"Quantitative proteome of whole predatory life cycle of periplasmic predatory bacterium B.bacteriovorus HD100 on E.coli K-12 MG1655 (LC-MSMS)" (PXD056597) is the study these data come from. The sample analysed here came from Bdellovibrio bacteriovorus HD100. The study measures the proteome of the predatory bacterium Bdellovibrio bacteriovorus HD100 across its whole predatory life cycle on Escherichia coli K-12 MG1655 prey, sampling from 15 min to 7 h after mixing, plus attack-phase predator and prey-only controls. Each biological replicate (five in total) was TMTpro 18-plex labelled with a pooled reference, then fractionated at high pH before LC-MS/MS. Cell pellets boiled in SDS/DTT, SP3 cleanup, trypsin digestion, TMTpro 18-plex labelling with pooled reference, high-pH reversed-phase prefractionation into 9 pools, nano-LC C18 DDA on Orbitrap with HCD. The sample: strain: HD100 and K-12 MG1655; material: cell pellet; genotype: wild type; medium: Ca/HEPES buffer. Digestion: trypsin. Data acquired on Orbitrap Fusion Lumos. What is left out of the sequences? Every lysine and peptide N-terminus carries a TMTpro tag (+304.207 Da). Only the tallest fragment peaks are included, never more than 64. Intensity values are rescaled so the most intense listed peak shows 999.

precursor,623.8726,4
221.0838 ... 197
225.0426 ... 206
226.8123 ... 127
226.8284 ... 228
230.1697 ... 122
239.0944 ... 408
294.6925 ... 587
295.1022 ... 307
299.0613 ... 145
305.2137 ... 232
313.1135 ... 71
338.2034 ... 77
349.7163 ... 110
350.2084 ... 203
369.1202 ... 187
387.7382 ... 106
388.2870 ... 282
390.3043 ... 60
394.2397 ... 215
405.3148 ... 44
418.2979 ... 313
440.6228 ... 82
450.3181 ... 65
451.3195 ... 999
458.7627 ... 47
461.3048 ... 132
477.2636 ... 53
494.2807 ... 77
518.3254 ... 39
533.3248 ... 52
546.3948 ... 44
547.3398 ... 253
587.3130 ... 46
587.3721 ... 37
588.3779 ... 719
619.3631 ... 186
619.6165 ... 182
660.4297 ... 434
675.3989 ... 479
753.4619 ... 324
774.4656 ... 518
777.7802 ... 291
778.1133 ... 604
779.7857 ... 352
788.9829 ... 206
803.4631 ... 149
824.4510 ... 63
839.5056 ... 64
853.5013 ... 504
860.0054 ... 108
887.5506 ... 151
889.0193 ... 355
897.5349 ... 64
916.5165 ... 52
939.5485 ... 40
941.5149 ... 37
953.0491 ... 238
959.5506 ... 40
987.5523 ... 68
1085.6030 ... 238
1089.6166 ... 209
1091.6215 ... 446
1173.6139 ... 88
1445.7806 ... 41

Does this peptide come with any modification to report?
No, none.

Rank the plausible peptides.
#1 IEQVIKGEAEAQHK 99%

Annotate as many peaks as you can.
294.6925  y2^2
305.2137  tag ion
350.2084  y3-NH3^2
390.3043  a1
394.2397  y4^2
418.2979  b1
451.3195  y1
458.7627  y5^2
494.2807  y6^2
546.3948  int IK
547.3398  b2
587.3130  y8^2
588.3779  y2
619.3631  parent-H2O^4
619.6165  parent-NH3^4
660.4297  b6^2
675.3989  b3
753.4619  b8^2
774.4656  b4
788.9829  b9^2
803.4631  y9^2
853.5013  b10^2
860.0054  y10^2
887.5506  b5
889.0193  b11^2
916.5165  y5
953.0491  b12^2
987.5523  y6
1173.6139  y8